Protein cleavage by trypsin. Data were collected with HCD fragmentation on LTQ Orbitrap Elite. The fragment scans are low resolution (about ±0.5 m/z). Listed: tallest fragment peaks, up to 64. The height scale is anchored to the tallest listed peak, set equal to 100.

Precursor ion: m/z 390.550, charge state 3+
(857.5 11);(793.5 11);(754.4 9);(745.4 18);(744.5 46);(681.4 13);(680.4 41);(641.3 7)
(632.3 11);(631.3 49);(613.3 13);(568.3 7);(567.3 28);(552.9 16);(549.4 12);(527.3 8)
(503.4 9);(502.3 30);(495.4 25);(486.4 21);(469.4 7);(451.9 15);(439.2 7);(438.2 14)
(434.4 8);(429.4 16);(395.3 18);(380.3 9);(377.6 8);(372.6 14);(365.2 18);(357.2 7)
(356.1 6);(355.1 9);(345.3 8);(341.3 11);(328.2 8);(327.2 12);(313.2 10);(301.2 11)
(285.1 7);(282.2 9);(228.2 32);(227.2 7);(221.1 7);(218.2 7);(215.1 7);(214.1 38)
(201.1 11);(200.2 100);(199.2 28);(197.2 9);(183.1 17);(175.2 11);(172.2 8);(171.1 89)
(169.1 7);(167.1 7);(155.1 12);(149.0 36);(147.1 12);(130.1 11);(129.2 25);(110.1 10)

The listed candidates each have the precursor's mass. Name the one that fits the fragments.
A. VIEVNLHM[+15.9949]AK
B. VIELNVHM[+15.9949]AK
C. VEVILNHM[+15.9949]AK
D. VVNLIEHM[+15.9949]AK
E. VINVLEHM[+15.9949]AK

D, which is VVNLIEHM[+15.9949]AK.

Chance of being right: 99%
Peak assignments: 200.2: y2-H2O, 171.1: a2, 631.3: y5, 744.5: y6, 502.3: y4, 199.2: b2, 129.2: y1-H2O, 486.4: y8++, 365.2: y3, 745.4: y6 13C, 183.1: y3++, 429.4: y7++, 147.1: y1, 632.3: y5 13C, 857.5: y7, 110.1: immonium H, 313.2: b3, 503.4: y4 13C, 285.1: a3, 218.2: y2